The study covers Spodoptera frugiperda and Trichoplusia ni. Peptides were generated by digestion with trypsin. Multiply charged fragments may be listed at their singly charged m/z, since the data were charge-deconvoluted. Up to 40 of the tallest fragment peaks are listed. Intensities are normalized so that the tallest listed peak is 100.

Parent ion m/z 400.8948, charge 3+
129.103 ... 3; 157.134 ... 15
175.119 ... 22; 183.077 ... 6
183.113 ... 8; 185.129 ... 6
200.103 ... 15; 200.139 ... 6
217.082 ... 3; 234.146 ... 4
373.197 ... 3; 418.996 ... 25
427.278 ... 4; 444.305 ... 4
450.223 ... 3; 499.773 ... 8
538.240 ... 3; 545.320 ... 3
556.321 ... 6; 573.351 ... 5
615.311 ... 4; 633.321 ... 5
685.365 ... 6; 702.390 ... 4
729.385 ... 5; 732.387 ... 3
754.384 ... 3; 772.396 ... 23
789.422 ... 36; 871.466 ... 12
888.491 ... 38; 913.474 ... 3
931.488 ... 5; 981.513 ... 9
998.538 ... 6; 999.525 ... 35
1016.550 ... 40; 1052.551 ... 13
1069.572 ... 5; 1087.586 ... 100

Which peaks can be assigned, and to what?
- 175.119: y1
- 444.305: y3
- 573.351: y4
- 702.390: y5
- 789.422: y6
- 888.491: y7
- 1016.550: y8
- 1087.586: y9
- 185.129: b2
- 427.278: y3-NH3
- 556.321: y4-NH3
- 685.365: y5-NH3
- 772.396: y6-NH3
- 871.466: y7-NH3
- 998.538: y8-H2O
- 999.525: y8-NH3
- 499.773: y8-H2O++
- 1069.572: y9-H2O
- 157.134: a2
- 200.103: int. AQ
- 217.082: int. SE

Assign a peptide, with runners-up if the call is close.
1. IAQVSEEIRR (almost certain, 99%)

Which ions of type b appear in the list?
b2.

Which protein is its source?
Small ribosomal subunit protein mS26 (LOC113502144, A0A7E5WF71, Trichoplusia ni), residues 145 to 154.

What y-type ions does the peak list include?
y1, y3, y4, y5, y6, y7, y8 and y9.